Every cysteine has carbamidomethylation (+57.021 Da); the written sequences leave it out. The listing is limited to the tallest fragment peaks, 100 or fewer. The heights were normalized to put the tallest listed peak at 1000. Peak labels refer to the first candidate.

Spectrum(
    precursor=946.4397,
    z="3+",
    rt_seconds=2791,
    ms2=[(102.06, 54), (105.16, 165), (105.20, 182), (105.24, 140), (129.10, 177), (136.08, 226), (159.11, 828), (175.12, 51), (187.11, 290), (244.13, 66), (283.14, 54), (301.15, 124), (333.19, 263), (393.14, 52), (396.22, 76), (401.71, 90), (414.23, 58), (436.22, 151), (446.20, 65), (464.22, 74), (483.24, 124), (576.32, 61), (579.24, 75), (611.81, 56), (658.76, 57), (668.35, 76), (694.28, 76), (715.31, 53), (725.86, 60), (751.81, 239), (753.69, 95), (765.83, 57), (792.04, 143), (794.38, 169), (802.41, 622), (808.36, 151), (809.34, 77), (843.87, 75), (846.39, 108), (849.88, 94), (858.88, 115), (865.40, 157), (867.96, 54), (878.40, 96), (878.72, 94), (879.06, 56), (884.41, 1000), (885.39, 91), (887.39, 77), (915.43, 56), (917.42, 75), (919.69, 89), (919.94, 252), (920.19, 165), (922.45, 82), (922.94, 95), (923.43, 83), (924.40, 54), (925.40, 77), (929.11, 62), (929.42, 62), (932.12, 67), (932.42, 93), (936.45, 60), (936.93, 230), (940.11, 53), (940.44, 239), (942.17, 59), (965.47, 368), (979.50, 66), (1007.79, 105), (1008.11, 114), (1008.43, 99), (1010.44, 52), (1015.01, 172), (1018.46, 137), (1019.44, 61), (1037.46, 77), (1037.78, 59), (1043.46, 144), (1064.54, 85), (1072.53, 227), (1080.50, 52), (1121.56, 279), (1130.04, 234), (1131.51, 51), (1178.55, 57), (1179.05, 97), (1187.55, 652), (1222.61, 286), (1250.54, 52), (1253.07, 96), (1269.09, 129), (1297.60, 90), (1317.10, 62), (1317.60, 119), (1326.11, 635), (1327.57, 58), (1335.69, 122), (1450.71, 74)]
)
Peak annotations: y1 175.12; y3 333.19; y5 576.32; y7 802.41; y7^2 401.71; y8 965.47; y8^2 483.24; y9 1064.54; y10 1121.56; y11 1222.61; y11^2 611.81; y12 1335.69; y12^2 668.35; y13 1450.71; y13^2 725.86; y17^2 979.50; y18^2 1015.01; y19^2 1072.53; y20^2 1130.04; y21^2 1187.55; y22^2 1269.09; y23^2 1297.60; y23^3 865.40; y24^2 1326.11; y24^3 884.41; y25^3 917.42; b2 187.11; b3 244.13; b4 301.15; b5 464.22; b6 579.24; b12 1250.54; b14^2 751.81; b15^2 808.36; b16^2 858.88; b17^2 887.39; b18^2 936.93; b19^2 1018.46; b21^2 1131.51; b23^2 1253.07; y21-18^2 1178.55; y21-17^2 1179.05; y24-18^2 1317.10; y24-17^2 1317.60; b4-18 283.14; b5-18 446.20; b16-18^2 849.88; a2 159.11; a5 436.22; precursor-18^3 940.44; int(GGYN[Deamidated]) 393.14; imm. E 102.06; imm. Y 136.08
Potential peptides:
#1 SVGGYN[Deamidated]DDANKQHDITGVYPEKDTGR	high
Elemental formula: C119H181N35O46 | Theoretical neutral mass: 2836.2900 Da | Explained intensity: 70% | Bonds covered: 20 of 25 | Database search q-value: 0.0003 | Measured neutral mass: 2836.297 Da

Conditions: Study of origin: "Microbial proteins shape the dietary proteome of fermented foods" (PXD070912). Experimental condition: material: tempeh; extract: SDS lysate, S-Trap tryptic peptides. enzyme=trypsin. Acquisition: HCD on Orbitrap Exploris 480.